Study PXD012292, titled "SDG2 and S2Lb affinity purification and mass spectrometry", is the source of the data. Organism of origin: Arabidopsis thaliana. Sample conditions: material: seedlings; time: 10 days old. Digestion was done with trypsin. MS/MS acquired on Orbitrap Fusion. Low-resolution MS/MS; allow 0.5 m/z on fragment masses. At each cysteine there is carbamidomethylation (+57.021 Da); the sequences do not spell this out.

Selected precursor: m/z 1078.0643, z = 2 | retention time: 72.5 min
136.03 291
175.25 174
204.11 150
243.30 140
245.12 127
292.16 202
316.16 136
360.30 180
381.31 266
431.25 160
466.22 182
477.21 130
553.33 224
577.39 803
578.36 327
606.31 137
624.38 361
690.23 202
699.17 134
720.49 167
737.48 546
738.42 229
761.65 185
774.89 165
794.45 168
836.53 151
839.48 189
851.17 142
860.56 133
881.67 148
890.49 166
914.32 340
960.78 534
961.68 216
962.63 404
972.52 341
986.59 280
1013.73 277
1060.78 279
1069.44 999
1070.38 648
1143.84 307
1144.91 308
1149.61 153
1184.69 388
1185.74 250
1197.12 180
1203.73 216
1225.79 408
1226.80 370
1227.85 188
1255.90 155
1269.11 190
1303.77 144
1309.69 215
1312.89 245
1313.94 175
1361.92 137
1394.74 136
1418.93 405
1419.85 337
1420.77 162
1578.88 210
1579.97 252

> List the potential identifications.
1) NVDHSAIGSMPLTAALPVYAK - almost certain, 99%

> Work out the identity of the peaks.
381.31 [y3], 577.39 [y5], 761.65 [y7], 1143.84 [y11], 1361.92 [y13], 1418.93 [y14], 914.32 [y18(2+)], 466.22 [b4], 553.33 [b5], 624.38 [b6], 737.48 [b7], 794.45 [b8], 1394.74 [b14], 1578.88 [b16], 836.53 [y17-H2O(2+)], 962.63 [y19-H2O(2+)], 606.31 [b6-H2O], 720.49 [b7-NH3], 1069.44 [prec-H2O(2+)], 136.03 [imm. Y], 578.36 [y5+i], 738.42 [b7+i], 1419.85 [y14+i], 1579.97 [b16+i]

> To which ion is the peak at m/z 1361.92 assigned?
What appears at m/z 1361.92 is y13, namely the last 13 residues (SMPLTAALPVYAK), charge 1+.

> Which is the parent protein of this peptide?
Beta-glucosidase 21 (BGLU21, Q9C525), residues 376 to 396; number of other genes with the same peptide: 1.

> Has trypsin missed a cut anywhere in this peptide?
Count: 0.